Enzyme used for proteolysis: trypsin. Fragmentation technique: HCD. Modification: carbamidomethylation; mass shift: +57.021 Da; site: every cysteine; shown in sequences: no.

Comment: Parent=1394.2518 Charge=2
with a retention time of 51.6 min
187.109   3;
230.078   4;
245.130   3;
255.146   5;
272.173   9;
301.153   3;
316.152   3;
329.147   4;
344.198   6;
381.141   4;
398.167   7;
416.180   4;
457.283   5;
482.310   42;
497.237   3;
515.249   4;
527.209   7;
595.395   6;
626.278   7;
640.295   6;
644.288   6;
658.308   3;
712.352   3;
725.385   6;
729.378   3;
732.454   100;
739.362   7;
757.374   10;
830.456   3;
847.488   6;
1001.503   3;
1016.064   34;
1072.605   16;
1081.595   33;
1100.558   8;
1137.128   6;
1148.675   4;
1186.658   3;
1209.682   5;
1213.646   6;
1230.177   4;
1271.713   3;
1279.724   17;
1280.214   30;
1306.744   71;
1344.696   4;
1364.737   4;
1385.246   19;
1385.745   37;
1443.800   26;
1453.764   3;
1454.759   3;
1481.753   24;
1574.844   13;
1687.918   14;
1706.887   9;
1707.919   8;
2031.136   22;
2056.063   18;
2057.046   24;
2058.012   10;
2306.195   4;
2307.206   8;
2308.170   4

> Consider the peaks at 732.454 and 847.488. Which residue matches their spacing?
The difference is 115.034, which corresponds to aspartate (D), residue mass 115.027.

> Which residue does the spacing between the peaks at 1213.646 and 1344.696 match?
Between the peaks lies a gap of 131.050, matching methionine (M), for which the residue mass is 131.040.

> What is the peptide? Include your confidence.
GGDVSVELPFVLMHPKPHDHIPLPR - 99%

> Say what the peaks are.
- y6, 732.454
- y11, 1306.744
- y4, 482.310
- precursor-NH3²⁺, 1385.745
- y17²⁺, 1016.064
- y9, 1081.595
- y12, 1443.800
- b14, 1481.753
- y17, 2031.136
- precursor-H2O²⁺, 1385.246
- b19, 2056.063
- y22²⁺, 1279.724
- y18²⁺, 1072.605
- y14, 1687.918
- y13, 1574.844
- b8, 757.374
- y2, 272.173
- b16, 1706.887
- b21+i, 2307.206
- b11, 1100.558
- b7-H2O, 626.278
- b8-H2O, 739.362
- b5-H2O, 398.167
- int. PFVLMH, 725.385
- b7, 644.288
- int. PFV, 344.198
- y5, 595.395
- y7, 847.488
- y19²⁺, 1137.128
- b12, 1213.646
- y2-NH3, 255.146
- int. LPFV, 457.283
- y10, 1209.682
- b13, 1344.696
- y21²⁺, 1230.177
- b4, 329.147
- b3, 230.078
- b5, 416.180
- b6, 515.249
- b21, 2306.195
- a4, 301.153
- a14+i, 1454.759
- int. VS, 187.109
- int. SVE, 316.152
- b6-H2O, 497.237
- int. PF, 245.130
- int. PKPHDH, 712.352
- a14, 1453.764
- a8, 729.378
- y20²⁺, 1186.658
- b10, 1001.503
- y7-NH3, 830.456

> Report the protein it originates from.
Beta-arrestin-2 (ARRB2, P32121), residues 333 to 357.

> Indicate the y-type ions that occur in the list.
y2, y4, y5, y6, y7, y9, y10, y11, y12, y13, y14, y17, y18, y19, y20, y21 and y22.

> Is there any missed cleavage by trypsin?
It has none.

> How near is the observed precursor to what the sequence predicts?
Using the theoretical m/z of 1394.2418, one obtains an error of +7.2 ppm.